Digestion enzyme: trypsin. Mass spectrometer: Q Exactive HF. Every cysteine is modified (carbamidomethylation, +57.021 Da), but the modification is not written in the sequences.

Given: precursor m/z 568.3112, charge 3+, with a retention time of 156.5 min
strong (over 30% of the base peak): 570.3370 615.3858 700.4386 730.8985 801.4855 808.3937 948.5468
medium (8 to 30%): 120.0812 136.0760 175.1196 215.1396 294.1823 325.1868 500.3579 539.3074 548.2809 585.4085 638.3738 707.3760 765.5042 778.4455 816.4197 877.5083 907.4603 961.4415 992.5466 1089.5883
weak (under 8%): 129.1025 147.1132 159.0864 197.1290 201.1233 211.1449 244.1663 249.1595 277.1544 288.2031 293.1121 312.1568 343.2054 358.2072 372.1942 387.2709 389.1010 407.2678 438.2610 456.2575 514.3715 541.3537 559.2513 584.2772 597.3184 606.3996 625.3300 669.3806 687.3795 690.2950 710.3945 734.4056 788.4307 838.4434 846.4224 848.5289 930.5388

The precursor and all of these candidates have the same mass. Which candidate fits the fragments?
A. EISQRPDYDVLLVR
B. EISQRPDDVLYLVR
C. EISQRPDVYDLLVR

C fits best.

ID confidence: confident, 99%
Annotation: imm Y 136.0760, y1 175.1196, a2 215.1396, b3-H2O 312.1568, y3 387.2709, y4 500.3579, y5 615.3858, y11++ 687.3795, y12++ 730.8985, y6 778.4455, b7-H2O 808.3937, y7 877.5083, b8-H2O 907.4603, y8 992.5466, y9 1089.5883
Likely co-fragmented peptide: GEFTDALLLR, 2+, precursor 567.81. Ions: y2 288.2031, y4 514.3715, y5 585.4085, y6 700.4386, y7 801.4855, y8 948.5468